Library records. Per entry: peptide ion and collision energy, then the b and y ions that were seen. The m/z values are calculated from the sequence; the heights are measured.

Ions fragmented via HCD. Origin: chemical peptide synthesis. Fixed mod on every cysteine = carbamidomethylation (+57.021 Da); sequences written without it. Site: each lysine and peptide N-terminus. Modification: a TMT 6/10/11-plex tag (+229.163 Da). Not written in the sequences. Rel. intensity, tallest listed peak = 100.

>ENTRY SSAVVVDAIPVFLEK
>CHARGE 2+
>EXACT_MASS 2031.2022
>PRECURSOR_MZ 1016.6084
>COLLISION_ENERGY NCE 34
| peak | Ion m/z | relative abundance | label |
| :--- | :--- | :--- | :--- |
| 1 | 961.592 | 100 | y6 |
| 2 | 574.340 | 68 | b4 |
| 3 | 673.408 | 56 | b5 |
| 4 | 958.541 | 51 | b8 |
| 5 | 887.504 | 48 | b7 |
| 6 | 1071.625 | 47 | b9 |
| 7 | 475.271 | 41 | b3 |
| 8 | 376.276 | 38 | y1 |
| 9 | 772.477 | 26 | b6 |
| 10 | 505.318 | 20 | y2 |
| 11 | 765.471 | 19 | y4 |
| 12 | 1145.713 | 19 | y8 |
| 13 | 618.402 | 17 | y3 |
| 14 | 404.234 | 15 | b2 |
| 15 | 317.202 | 13 | b1 |
| 16 | 1260.740 | 13 | y9 |
| 17 | 1359.808 | 11 | y10 |
| 18 | 1074.676 | 9 | y7 |
| 19 | 1458.877 | 7 | y11 |
| 20 | 864.539 | 2 | y5 |
| 21 | 1267.746 | 2 | b11 |
| 22 | 1557.945 | 2 | y12 |

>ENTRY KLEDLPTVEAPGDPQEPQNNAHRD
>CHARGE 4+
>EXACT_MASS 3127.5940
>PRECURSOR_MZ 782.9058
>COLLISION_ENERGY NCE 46
| peak | Ion m/z | relative abundance | label |
| :--- | :--- | :--- | :--- |
| 1 | 472.794 | 100 | b4++ |
| 2 | 529.337 | 33 | b5++ |
| 3 | 628.387 | 26 | b7++ |
| 4 | 944.582 | 23 | b4 |
| 5 | 951.439 | 18 | y8 |
| 6 | 577.863 | 15 | b6++ |
| 7 | 415.281 | 7 | b3++ |
| 8 | 1057.666 | 7 | b5 |
| 9 | 427.205 | 6 | y3 |
| 10 | 587.428 | 6 | b1 |
| 11 | 742.442 | 6 | b9++ |
| 12 | 290.146 | 5 | y2 |
| 13 | 498.242 | 5 | y4 |
| 14 | 677.921 | 5 | b8++ |
| 15 | 726.328 | 5 | y6 |
| 16 | 612.285 | 4 | y5 |
| 17 | 829.555 | 3 | b3 |
| 18 | 1305.593 | 3 | y11 |
| 19 | 294.218 | 2 | b1++ |
| 20 | 350.760 | 2 | b2++ |
| 21 | 700.512 | 2 | b2 |
| 22 | 854.386 | 2 | y7 |
| 23 | 1080.482 | 2 | y9 |
| 24 | 476.223 | 1 | y8++ |
| 25 | 1255.766 | 1 | b7 |

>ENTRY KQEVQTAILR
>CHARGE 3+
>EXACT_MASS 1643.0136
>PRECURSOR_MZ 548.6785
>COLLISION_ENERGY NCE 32
| peak | Ion m/z | relative abundance | label |
| :--- | :--- | :--- | :--- |
| 1 | 622.374 | 100 | b7++ |
| 2 | 678.916 | 64 | b8++ |
| 3 | 175.119 | 51 | y1 |
| 4 | 422.768 | 48 | b3++ |
| 5 | 586.856 | 29 | b6++ |
| 6 | 735.458 | 28 | b9++ |
| 7 | 472.302 | 23 | b4++ |
| 8 | 536.332 | 22 | b5++ |
| 9 | 701.430 | 18 | y6 |
| 10 | 800.499 | 18 | y7 |
| 11 | 573.372 | 14 | y5 |
| 12 | 294.218 | 13 | b1++ |
| 13 | 1057.600 | 13 | y9 |
| 14 | 358.247 | 7 | b2++ |
| 15 | 929.541 | 7 | y8 |
| 16 | 288.203 | 4 | y2 |
| 17 | 401.287 | 4 | y3 |

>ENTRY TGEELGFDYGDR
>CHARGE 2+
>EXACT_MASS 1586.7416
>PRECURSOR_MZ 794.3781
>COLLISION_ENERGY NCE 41
| peak | Ion m/z | relative abundance | label |
| :--- | :--- | :--- | :--- |
| 1 | 510.231 | 100 | y4 |
| 2 | 175.119 | 67 | y1 |
| 3 | 646.325 | 40 | b4 |
| 4 | 1078.525 | 28 | b8 |
| 5 | 816.430 | 23 | b6 |
| 6 | 517.282 | 21 | b3 |
| 7 | 759.409 | 14 | b5 |
| 8 | 331.218 | 12 | b1 |
| 9 | 942.432 | 12 | y8 |
| 10 | 829.348 | 8 | y7 |
| 11 | 1257.538 | 8 | y11 |
| 12 | 388.239 | 7 | b2 |
| 13 | 347.167 | 6 | y3 |
| 14 | 625.258 | 5 | y5 |
| 15 | 1071.474 | 5 | y9 |
| 16 | 1413.637 | 5 | b11 |
| 17 | 963.498 | 4 | b7 |
| 18 | 290.146 | 3 | y2 |
| 19 | 772.326 | 2 | y6 |

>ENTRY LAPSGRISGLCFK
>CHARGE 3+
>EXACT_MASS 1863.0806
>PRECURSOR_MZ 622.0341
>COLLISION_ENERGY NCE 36
| peak | Ion m/z | relative abundance | label |
| :--- | :--- | :--- | :--- |
| 1 | 853.480 | 100 | y5 |
| 2 | 343.254 | 84 | b1 |
| 3 | 414.291 | 82 | b2 |
| 4 | 761.424 | 82 | y12++ |
| 5 | 725.906 | 79 | y11++ |
| 6 | 376.276 | 71 | y1 |
| 7 | 683.375 | 58 | y3 |
| 8 | 523.344 | 47 | y2 |
| 9 | 406.253 | 37 | b6++ |
| 10 | 940.512 | 37 | y6 |
| 11 | 1053.596 | 24 | y7 |
| 12 | 796.459 | 18 | y4 |
| 13 | 598.376 | 13 | b4 |
| 14 | 655.398 | 13 | b5 |
| 15 | 591.364 | 11 | b10++ |
| 16 | 671.379 | 11 | b11++ |
| 17 | 342.191 | 8 | y3++ |
| 18 | 633.863 | 5 | y9++ |
| 19 | 1450.804 | 5 | y11 |
| 20 | 462.795 | 3 | b7++ |
| 21 | 506.311 | 3 | b8++ |
| 22 | 534.822 | 3 | b9++ |
| 23 | 744.913 | 3 | b12++ |
| 24 | 811.499 | 3 | b6 |

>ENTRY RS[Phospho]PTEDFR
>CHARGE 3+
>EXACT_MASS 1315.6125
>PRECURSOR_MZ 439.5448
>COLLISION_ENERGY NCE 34
| peak | Ion m/z | relative abundance | label |
| :--- | :--- | :--- | :--- |
| 1 | 322.187 | 100 | y2 |
| 2 | 277.138 | 39 | b2++ |
| 3 | 175.119 | 32 | y1 |
| 4 | 764.357 | 27 | y6 |
| 5 | 498.223 | 23 | b6++ |
| 6 | 193.639 | 18 | b1++ |
| 7 | 566.257 | 10 | y4 |
| 8 | 437.214 | 9 | y3 |
| 9 | 667.305 | 6 | y5 |
| 10 | 382.682 | 4 | y6++ |

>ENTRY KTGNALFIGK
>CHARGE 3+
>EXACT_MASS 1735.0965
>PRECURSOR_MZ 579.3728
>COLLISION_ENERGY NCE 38
| peak | Ion m/z | relative abundance | label |
| :--- | :--- | :--- | :--- |
| 1 | 465.792 | 100 | b5++ |
| 2 | 522.334 | 97 | b6++ |
| 3 | 433.297 | 90 | y2 |
| 4 | 595.869 | 55 | b7++ |
| 5 | 546.381 | 54 | y3 |
| 6 | 430.274 | 50 | b4++ |
| 7 | 693.450 | 40 | y4 |
| 8 | 376.276 | 15 | y1 |
| 9 | 652.411 | 10 | b8++ |
| 10 | 806.534 | 9 | y5 |
| 11 | 373.252 | 6 | b3++ |
| 12 | 1043.661 | 6 | b6 |
| 13 | 859.540 | 5 | b4 |
| 14 | 930.577 | 5 | b5 |
| 15 | 294.218 | 4 | b1++ |
| 16 | 344.742 | 4 | b2++ |
| 17 | 1190.730 | 4 | b7 |
| 18 | 680.921 | 3 | b9++ |
| 19 | 877.571 | 3 | y6 |
| 20 | 1149.683 | 3 | y9 |
| 21 | 273.694 | 1 | y3++ |
| 22 | 688.476 | 1 | b2 |
| 23 | 991.614 | 1 | y7 |
| 24 | 1048.635 | 1 | y8 |
| 25 | 1303.814 | 1 | b8 |

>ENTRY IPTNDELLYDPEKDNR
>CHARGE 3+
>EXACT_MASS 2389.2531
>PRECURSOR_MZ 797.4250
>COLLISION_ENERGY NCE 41
| peak | Ion m/z | relative abundance | label |
| :--- | :--- | :--- | :--- |
| 1 | 289.162 | 100 | y2 |
| 2 | 343.254 | 78 | b1 |
| 3 | 494.275 | 66 | y6++ |
| 4 | 987.542 | 50 | y6 |
| 5 | 770.425 | 23 | b5 |
| 6 | 899.467 | 22 | b6 |
| 7 | 175.119 | 21 | y1 |
| 8 | 541.355 | 8 | b3 |
| 9 | 761.447 | 7 | y4 |
| 10 | 1012.551 | 7 | b7 |
| 11 | 381.227 | 6 | y4++ |
| 12 | 404.189 | 4 | y3 |
| 13 | 655.398 | 4 | b4 |
| 14 | 1265.632 | 4 | y8 |
| 15 | 1102.569 | 3 | y7 |
| 16 | 440.307 | 2 | b2 |
| 17 | 1125.635 | 2 | b8 |
| 18 | 1378.716 | 2 | y9 |
| 19 | 633.320 | 1 | y8++ |
| 20 | 746.404 | 1 | y10++ |
| 21 | 890.489 | 1 | y5 |
| 22 | 1024.510 | 1 | y15++ |
| 23 | 1403.726 | 1 | b10 |